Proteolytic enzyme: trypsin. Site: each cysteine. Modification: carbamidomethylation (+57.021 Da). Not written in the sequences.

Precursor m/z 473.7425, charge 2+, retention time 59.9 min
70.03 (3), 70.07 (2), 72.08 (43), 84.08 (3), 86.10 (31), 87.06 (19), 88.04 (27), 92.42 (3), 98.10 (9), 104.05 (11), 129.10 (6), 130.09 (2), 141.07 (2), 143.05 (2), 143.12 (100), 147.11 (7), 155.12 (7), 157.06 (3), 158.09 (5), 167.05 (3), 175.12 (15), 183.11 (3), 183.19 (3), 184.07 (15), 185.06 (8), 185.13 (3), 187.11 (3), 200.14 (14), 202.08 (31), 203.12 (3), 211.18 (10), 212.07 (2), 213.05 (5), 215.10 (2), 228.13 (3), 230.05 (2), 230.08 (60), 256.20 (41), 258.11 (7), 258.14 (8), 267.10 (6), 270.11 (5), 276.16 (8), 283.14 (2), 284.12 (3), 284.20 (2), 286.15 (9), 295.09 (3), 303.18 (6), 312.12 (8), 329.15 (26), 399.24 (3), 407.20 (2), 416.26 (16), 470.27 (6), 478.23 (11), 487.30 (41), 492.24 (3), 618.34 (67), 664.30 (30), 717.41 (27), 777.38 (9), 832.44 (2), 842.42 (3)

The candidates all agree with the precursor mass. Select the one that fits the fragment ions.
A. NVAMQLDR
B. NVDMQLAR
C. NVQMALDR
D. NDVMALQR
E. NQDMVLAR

D. Match counts for b and y ions: 2 for A, 5 for B, 2 for C, 9 for D and 2 for E.

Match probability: 0.99
Matched peaks: [(618.34, "y5+"), (230.08, "b2+"), (72.08, "V immonium"), (487.30, "y4+"), (202.08, "a2+"), (86.10, "L/I immonium"), (717.41, "y6+"), (88.04, "D immonium"), (329.15, "b3+"), (87.06, "a1+"), (416.26, "y3+"), (175.12, "y1+"), (104.05, "M immonium"), (286.15, "y2-NH3+"), (312.12, "b3-NH3+"), (303.18, "y2+"), (470.27, "y4-NH3+"), (213.05, "b2-NH3+"), (158.09, "y1-NH3+"), (399.24, "y3-NH3+"), (187.11, "internal DV-CO"), (185.13, "internal AL"), (212.07, "b2-H2O+"), (832.44, "y7+"), (215.10, "internal DV")]